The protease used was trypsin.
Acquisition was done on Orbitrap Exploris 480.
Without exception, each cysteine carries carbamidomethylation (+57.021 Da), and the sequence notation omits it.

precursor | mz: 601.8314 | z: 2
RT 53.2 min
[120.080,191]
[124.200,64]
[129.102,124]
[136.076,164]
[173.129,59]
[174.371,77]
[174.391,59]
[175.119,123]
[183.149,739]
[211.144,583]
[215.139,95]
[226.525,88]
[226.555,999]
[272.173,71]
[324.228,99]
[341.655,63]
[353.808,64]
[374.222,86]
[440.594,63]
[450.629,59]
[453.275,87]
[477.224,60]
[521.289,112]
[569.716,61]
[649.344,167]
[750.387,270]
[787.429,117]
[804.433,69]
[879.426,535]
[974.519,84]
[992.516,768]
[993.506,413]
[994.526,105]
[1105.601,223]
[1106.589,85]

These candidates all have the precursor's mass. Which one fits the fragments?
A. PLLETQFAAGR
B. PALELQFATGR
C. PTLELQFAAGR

A: PLLETQFAAGR. Matching b and y ions: 11 for A, 2 for B and 5 for C.

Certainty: high, 99%
Fragment assignments: 175.12 -> y1 +R, 374.22 -> y4 +AAG, 521.29 -> y5 +F, 649.34 -> y6 +Q, 750.39 -> y7 +T, 879.43 -> y8 +E, 992.52 -> y9 +L, 1105.60 -> y10 +L, 211.14 -> b2 +PL, 324.23 -> b3 +L, 453.28 -> b4 +E, 974.52 -> y9-H2O, 183.15 -> a2, 120.08 -> imm F